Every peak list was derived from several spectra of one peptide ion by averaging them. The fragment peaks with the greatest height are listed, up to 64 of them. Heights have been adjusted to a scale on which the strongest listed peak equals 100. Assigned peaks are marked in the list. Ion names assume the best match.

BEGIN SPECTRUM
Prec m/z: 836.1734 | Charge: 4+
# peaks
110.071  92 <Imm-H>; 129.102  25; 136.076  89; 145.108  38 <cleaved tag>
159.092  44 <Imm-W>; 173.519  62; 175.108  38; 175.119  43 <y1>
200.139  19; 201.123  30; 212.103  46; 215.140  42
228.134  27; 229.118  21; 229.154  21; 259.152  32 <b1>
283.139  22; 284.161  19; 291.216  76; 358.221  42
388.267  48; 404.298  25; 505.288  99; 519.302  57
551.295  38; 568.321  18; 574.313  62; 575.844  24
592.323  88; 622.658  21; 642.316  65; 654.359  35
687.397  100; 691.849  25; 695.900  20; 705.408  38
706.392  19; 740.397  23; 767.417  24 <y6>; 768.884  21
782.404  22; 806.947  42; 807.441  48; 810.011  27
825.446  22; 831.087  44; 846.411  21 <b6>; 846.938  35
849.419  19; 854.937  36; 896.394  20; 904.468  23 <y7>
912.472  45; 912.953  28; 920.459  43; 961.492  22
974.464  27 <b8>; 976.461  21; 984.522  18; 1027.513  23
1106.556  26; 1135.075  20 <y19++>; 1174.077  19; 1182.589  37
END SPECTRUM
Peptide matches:
1) (itraq4)-NIWC(cam)AGAGVAGDLEHTTLWLQHNVELHR | 90%
Modifications: an iTRAQ 4-plex tag on the N-terminus and carbamidomethylation on C4
Molecular formula: C145[13C]3H225N44[15N]O42S
Matched intensity: 15%
Cleavages seen: 7 of 27

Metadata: Sample from Plasmodium falciparum. MS2 fragmentation method: HCD.